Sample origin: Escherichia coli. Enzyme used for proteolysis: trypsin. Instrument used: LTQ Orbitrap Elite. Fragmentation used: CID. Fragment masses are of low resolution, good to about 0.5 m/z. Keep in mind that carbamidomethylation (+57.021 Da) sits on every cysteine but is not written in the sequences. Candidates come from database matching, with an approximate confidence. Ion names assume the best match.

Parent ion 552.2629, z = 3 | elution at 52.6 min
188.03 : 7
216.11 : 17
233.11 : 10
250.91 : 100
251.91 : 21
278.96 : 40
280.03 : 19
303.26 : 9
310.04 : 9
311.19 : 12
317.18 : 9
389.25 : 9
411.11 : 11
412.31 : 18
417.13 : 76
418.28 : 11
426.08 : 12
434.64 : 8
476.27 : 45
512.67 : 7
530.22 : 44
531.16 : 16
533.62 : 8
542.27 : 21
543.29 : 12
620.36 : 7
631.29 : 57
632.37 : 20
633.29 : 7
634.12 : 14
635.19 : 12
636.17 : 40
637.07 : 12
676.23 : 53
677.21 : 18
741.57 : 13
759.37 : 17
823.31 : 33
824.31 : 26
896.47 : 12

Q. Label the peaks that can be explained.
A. a2 = 188.03, b2 = 216.11, y2 = 303.26, a3 = 317.18, y3 = 417.13, y3 13C = 418.28, b4 = 476.27, b8 2+ = 512.67, y4 = 530.22, y4 13C = 531.16, y5 = 631.29, y5 13C = 632.37, b5 = 636.17, b5 13C = 637.07, y6 = 759.37

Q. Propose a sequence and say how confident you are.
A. SKEMCPYQTLNQR, probability 99%

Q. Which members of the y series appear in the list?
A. y2, y3, y4, y5 and y6.

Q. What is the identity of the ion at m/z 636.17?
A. m/z 636.17, ion b5, the first 5 residues (SKEMC), charge 1+.

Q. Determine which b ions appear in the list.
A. b2, b4, b5 and b8.